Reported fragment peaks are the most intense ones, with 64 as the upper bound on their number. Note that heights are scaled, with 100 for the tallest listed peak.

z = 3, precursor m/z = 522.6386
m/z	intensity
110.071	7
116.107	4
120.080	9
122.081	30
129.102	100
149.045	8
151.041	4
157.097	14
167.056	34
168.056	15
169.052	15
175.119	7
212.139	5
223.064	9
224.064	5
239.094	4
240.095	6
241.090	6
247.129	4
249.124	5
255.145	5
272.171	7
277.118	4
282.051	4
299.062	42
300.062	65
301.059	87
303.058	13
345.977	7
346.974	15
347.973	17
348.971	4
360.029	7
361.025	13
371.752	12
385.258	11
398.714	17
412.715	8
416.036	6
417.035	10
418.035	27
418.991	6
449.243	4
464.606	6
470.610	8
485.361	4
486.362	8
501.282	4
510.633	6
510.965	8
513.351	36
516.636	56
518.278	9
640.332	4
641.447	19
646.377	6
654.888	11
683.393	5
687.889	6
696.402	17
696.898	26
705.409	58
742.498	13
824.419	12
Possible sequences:
- GVTSRWHTKKLPR 99%
Molecular formula: C70H116N24O17
Calculated monoisotopic mass: 1564.8950 Da
Mass error: -0.7 ppm
Share of listed intensity explained: 45%
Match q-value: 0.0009
Precursor neutral mass: 1564.894 Da
Peaks accounted for:
175.119	y1
272.171	y2
385.258	y3
513.351	y4
641.447	y5
742.498	y6
371.752	y6(2+)
654.888	y10(2+)
705.409	y11(2+)
470.610	y11(3+)
157.097	b2
501.282	b5
824.419	b7
412.715	b7(2+)
696.402	b12(2+)
255.145	y2-NH3
646.377	y10-NH3(2+)
696.898	y11-NH3(2+)
518.278	b9-H2O(2+)
687.889	b12-NH3(2+)
129.102	a2
516.636	prec-H2O(3+)
110.071	Imm-H

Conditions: Sample origin: Homo sapiens. Recorded for this sample: material: EBV-transformed B cell line, HLA-DQ peptidome. Proteolytic digestion was not part of the sample preparation. Recorded with HCD fragmentation (instrument: Q Exactive).